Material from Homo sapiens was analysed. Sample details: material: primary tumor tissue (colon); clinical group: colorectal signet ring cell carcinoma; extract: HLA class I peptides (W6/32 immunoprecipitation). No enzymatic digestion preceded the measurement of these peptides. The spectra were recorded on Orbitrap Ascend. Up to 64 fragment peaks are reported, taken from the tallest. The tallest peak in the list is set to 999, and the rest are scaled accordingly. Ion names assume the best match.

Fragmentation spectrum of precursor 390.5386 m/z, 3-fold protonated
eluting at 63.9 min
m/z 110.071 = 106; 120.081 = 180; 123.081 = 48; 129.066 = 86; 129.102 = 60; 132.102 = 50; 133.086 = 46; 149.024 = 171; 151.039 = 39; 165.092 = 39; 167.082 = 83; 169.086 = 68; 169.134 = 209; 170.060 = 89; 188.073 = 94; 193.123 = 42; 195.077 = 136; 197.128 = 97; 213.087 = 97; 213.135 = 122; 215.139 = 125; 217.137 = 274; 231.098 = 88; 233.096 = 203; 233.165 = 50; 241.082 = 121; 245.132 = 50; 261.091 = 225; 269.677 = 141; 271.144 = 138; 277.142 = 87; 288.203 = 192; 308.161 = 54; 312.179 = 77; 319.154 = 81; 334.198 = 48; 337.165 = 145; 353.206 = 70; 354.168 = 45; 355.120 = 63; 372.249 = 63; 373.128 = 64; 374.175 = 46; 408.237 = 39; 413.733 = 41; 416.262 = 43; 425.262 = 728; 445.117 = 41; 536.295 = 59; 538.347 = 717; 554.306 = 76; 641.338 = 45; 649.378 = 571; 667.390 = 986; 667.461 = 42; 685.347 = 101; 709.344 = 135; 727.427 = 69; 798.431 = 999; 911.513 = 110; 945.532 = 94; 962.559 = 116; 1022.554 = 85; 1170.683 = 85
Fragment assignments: [(110.071, "immonium H"), (132.102, "y1"), (213.135, "y3^2"), (217.137, "IM-28 internal"), (231.098, "a2"), (233.096, "ME-28 internal"), (241.082, "b2-18"), (245.132, "IM internal"), (261.091, "ME internal"), (269.677, "y4^2"), (288.203, "y2"), (334.198, "y5^2"), (354.168, "b3-18"), (374.175, "EIM internal"), (408.237, "y3-17"), (425.262, "y3"), (536.295, "EIHR internal"), (538.347, "y4"), (649.378, "y5-18"), (667.390, "y5"), (798.431, "y6"), (911.513, "y7"), (1022.554, "y8-18")]
Interpretation: EEIMEIHRI
Confidence: firm, 99%
Mods: none
Molecular formula: C50H84N14O16S
Precursor error: +2.5 ppm
Intensity explained: 63%
Bond coverage: 7 of 8
Neutral mass: 1168.594 Da